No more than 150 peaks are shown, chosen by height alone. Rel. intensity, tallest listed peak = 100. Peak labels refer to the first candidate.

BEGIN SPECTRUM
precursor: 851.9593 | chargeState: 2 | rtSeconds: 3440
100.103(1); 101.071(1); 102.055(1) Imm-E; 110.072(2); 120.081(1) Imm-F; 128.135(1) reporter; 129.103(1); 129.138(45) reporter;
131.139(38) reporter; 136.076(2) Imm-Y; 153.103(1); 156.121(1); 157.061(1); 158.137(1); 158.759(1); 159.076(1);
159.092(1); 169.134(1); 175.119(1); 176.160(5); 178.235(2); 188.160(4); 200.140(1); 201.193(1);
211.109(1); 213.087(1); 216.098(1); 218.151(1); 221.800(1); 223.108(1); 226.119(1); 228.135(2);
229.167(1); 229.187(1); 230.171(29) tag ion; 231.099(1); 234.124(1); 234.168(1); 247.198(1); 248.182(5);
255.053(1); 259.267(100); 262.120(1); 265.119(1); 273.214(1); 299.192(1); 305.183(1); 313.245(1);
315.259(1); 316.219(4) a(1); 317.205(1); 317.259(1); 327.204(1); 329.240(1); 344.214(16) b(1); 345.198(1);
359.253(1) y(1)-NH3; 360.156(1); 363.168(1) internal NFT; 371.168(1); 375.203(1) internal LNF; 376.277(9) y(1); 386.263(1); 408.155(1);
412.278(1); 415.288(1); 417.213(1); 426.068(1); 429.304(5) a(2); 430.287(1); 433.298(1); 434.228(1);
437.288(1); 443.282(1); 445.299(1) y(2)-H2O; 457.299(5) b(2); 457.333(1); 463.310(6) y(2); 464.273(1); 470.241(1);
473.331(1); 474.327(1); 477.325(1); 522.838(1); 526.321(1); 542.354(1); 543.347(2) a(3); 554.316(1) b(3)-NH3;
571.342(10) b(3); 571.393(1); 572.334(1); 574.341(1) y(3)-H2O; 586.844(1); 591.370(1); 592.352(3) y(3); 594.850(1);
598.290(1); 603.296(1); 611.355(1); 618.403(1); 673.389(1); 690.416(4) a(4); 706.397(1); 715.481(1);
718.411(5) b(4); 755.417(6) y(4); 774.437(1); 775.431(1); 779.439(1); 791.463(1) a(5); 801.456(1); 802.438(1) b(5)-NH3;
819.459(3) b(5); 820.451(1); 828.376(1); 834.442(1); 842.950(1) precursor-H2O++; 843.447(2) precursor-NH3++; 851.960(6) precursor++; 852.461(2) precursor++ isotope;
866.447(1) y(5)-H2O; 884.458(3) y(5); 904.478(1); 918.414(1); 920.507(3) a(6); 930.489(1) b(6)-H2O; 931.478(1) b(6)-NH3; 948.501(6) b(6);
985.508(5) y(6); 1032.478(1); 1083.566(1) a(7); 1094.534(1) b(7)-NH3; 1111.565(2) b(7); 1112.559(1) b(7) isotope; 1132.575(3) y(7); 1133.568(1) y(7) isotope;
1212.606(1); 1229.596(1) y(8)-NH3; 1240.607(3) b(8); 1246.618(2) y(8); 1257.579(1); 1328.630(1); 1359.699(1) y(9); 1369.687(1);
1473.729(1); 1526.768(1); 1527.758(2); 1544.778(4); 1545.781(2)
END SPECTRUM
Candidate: [TMT6plex]-NLNFTEYESK[TMT6plex] [very high]
Elemental formula: C71[13C]8H121N15[15N]2O24 | Error: +3.6 ppm | Explained intensity: 59% | Cleavages seen: 9 of 9 | From protein: Uncharacterized protein YrhO (yrhO, O05405) | Protein positions: 11-20 | Organism: Bacillus subtilis

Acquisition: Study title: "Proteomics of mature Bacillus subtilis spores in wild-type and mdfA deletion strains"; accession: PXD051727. Material from Bacillus subtilis PY79 was analysed. Sample details: strain: PY79; material: mature spores; extract: high pH reversed-phase peptide fraction; fraction: 4. The proteins underwent trypsin digestion. For these measurements the instrument was Orbitrap Fusion.